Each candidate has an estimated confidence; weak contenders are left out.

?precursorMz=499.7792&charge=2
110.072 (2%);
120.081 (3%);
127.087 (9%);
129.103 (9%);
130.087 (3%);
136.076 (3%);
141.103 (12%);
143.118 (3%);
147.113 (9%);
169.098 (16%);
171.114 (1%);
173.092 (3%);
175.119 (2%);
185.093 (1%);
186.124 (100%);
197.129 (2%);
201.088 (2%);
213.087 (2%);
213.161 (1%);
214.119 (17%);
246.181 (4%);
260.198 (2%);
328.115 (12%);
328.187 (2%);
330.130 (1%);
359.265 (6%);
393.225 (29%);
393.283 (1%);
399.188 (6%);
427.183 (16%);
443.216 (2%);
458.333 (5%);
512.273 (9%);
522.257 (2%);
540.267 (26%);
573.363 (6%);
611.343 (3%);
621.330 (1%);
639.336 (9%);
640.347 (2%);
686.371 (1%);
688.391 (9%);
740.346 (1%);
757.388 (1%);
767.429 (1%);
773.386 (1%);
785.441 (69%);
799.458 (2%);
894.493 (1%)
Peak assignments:
- 147.113: y1
- 246.181: y2
- 359.265: y3
- 458.333: y4
- 573.363: y5
- 688.391: y6
- 785.441: y7
- 393.225: y7 2+
- 214.119: b2
- 129.103: y1-H2O
- 130.087: y1-NH3
- 767.429: y7-H2O
- 186.124: a2
- 185.093: int PD-CO
- 197.129: int VP
- 213.087: int PD
- 213.161: int VL
- 328.115: int PDD
- 328.187: int DVL
- 330.130: int DDV
- 427.183: int VPDD
- 443.216: int DDVL
- 540.267: int PDDVL
- 639.336: int PDDVLV
Top candidate: NVPDDVLVK
Confidence: 99%
Next best: none in contention
Mods: none
Formula: C44H75N11O15
Theoretical neutral mass: 997.5444 Da
Share of listed intensity explained: 79%
Measured neutral mass: 997.544 Da
Order taken from the database: N1-V2

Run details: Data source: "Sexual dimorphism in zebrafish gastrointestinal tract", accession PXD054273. Source species: Danio rerio. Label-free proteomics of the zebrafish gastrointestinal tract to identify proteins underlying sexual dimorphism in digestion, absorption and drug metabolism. GI tract homogenized in 1% SDS with sonication; proteins run ~2 cm into 12% SDS-PAGE, in-gel reduction, alkylation and trypsin digestion; peptides extracted with formic acid/acetonitrile; label-free LC-MS/MS on Q Exactive HF. The sample: material: gastrointestinal tract. The peptides result from digestion with trypsin. Precursors were fragmented using HCD; instrument: Q Exactive HF.